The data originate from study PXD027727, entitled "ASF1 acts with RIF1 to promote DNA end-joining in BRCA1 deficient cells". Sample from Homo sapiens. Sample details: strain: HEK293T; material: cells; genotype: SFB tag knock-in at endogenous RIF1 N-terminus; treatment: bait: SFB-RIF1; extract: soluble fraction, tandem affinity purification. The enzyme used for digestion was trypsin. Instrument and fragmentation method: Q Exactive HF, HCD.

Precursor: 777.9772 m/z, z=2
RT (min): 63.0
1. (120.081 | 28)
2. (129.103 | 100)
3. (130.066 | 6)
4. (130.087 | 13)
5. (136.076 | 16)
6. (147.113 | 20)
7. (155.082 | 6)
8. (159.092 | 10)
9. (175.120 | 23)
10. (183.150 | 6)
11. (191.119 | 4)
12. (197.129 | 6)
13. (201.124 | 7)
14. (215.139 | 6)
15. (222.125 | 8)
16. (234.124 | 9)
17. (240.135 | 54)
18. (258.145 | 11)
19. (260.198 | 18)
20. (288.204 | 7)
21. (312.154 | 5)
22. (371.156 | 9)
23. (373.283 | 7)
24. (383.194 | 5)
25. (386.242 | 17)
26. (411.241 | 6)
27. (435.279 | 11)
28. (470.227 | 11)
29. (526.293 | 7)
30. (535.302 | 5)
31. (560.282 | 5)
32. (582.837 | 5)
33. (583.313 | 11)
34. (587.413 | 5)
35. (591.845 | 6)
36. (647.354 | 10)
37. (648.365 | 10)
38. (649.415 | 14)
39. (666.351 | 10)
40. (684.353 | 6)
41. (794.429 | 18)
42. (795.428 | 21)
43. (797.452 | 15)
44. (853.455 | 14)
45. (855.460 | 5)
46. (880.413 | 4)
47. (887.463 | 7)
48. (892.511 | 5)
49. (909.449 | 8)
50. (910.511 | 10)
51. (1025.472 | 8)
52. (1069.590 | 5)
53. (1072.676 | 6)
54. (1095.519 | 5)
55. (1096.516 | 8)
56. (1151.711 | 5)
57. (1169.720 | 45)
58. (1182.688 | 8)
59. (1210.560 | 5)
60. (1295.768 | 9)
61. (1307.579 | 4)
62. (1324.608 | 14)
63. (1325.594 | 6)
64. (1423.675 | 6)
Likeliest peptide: KEKPGSEVLTLLLK
Reliability: 99%
Alternative assignments: none close
Theoretical neutral mass: 1553.9392 Da
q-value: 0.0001
Organism: Homo sapiens
Observed mass: 1553.940 Da
Peak identities:
- y1, 147.113
- y2, 260.198
- y3, 373.283
- y5, 587.413
- y10, 1072.676
- y11, 1169.720
- y12++, 649.415
- b2, 258.145
- b3, 386.242
- b8, 855.460
- b10, 1069.590
- b10++, 535.302
- b11, 1182.688
- b11++, 591.845
- b12, 1295.768
- y1-H2O, 129.103
- y1-NH3, 130.087
- y11-H2O, 1151.711
- b2-H2O, 240.135
- b10-H2O++, 526.293
- b11-H2O++, 582.837
- PGSE internal, 371.156
- PGSEV internal, 470.227
- PGSEVL internal, 583.313